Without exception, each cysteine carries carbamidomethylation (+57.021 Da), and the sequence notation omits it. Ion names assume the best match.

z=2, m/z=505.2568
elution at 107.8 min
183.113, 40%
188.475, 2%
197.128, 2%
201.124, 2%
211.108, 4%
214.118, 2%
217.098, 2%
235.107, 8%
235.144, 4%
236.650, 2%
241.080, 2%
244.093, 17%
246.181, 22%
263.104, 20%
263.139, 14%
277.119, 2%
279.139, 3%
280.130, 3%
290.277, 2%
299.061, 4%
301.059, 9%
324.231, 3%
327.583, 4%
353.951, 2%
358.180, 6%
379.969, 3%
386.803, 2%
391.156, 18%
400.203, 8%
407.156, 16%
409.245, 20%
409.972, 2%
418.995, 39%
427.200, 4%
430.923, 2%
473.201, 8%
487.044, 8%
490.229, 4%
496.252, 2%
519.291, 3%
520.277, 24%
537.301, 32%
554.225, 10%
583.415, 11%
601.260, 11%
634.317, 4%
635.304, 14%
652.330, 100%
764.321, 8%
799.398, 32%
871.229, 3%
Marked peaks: 246.181: y2, 409.245: y3, 537.301: y4, 652.330: y5, 799.398: y6, 400.203: y6++, 211.108: b2, 358.180: b3, 473.201: b4, 601.260: b5, 764.321: b6, 519.291: y4-H2O, 520.277: y4-NH3, 634.317: y5-H2O, 635.304: y5-NH3, 183.113: a2, 496.252: p-H2O++, 235.107: int(FD-CO), 235.144: int(YV-CO), 244.093: int(DQ), 263.104: int(FD), 263.139: int(YV), 407.156: int(DQY), 490.229: int(VFDQ), 554.225: int(FDQY)
Likeliest peptide: (pyro)-QVFDQYVK - firm, 99%
Chemical formula: C48H68N10O14
Mass error: +7.3 ppm
Explained intensity: 76%
Cleavages seen: 5 of 7
Protein match: Transcription elongation regulator 1 (TCERG1, O14776)
Measured neutral mass: 1008.499 Da

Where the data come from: Taxonomy: Homo sapiens. Sample conditions: run type: fraction series; material: cell lysate tryptic digest; method: 2D SCX-RP UHPLC-MS/MS, long gradients; fraction: SCX 5 mM salt step. enzyme=trypsin. Peptides were fragmented with HCD.